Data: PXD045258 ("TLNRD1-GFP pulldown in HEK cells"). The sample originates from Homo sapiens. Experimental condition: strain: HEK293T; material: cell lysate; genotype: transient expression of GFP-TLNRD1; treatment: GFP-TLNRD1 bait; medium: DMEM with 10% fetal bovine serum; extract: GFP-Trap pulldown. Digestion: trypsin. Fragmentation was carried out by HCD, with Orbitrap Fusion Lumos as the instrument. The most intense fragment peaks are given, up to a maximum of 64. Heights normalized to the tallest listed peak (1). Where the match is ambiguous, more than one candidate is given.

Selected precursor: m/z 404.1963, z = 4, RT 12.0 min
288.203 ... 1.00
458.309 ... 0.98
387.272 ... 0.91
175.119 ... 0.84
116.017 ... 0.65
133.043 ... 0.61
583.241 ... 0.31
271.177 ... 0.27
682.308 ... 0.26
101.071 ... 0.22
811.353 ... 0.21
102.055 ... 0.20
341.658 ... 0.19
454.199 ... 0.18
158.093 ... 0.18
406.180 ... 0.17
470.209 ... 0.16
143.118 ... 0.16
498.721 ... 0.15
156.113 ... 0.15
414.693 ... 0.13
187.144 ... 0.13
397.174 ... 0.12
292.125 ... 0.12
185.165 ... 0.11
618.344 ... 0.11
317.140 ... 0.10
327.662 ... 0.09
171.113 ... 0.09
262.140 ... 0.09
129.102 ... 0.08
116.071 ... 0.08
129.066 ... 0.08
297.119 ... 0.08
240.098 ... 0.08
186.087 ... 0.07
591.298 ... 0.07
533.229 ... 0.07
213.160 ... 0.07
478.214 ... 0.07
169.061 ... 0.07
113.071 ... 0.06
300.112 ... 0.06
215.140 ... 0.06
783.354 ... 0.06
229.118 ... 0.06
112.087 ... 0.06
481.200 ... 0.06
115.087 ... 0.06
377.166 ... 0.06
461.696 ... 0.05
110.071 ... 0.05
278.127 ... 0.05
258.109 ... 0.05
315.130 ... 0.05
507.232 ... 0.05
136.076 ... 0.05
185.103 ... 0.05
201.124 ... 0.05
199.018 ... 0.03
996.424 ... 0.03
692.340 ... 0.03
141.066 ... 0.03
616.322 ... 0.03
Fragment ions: y1 = 175.119 | y2 = 288.203 | y3 = 387.272 | y4 = 458.309 | y5 = 618.344 | b2 = 317.140 | b3 = 454.199 | b4 = 583.241 | b4^2 = 292.125 | b5 = 682.308 | b5^2 = 341.658 | b6 = 811.353 | b6^2 = 406.180 | b7^2 = 470.209 | b8 = 996.424 | b8^2 = 498.721 | y1-NH3 = 158.093 | y2-NH3 = 271.177 | b2-NH3 = 300.112 | b6-H2O^2 = 397.174 | b7-NH3^2 = 461.696 | a1 = 133.043 | a6 = 783.354 | int(AV-CO) = 143.118 | int(AV) = 171.113 | int(VL-CO) = 185.165 | int(QG) = 186.087 | int(EV-CO) = 201.124 | int(VL) = 213.160 | int(EV) = 229.118 | int(EQ-H2O) = 240.098 | int(EQ) = 258.109 | int(EQG-H2O) = 297.119 | int(EQG) = 315.130 | immonium Q = 101.071 | immonium E = 102.055 | immonium H = 110.071 | immonium R-NH3 = 112.087
Peptide: C[+57.0215]RHEVEQGC[+57.0215]AVLR, 99%
Formula: C64H108N24O21S2
Calculated monoisotopic mass: 1612.7562 Da
Precursor mass error: -0.1 ppm
Cleavages seen: 11 of 12
Species: Homo sapiens
Measured neutral mass: 1612.756 Da